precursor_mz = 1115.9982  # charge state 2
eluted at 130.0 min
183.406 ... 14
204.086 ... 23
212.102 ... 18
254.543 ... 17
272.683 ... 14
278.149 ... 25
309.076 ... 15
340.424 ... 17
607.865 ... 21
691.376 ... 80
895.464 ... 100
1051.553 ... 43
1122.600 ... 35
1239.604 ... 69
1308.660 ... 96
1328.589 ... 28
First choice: M(ox)SDESDEIWAGVGFGPNIYK - 90%
Elemental formula: C99H143N23O34S
Calculated monoisotopic mass: 2229.9889 Da
Mass error: -3.1 ppm
Backbone bonds with an ion: 5 of 19
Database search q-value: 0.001
Source protein: Dyp-type peroxidase C-terminal domain-containing protein (MEDL_40324, A0A8S3T675)
Stretches of unproven order: M1-I8, G11-V12, G13-F14, G15-K20
Explained peaks: 691.376 y6, 895.464 y8, 1051.553 y10, 1122.600 y11, 1308.660 y12, 212.102 int(PN)

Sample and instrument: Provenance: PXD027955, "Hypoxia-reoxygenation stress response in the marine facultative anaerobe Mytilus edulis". Sampled organism(s): Mytilus edulis. Sample details: material: digestive gland mitochondria; extract: phosphoprotein enrichment; treatment: normoxic control. Proteins were cut into peptides with trypsin. The experiment used Q Exactive as its mass spectrometer.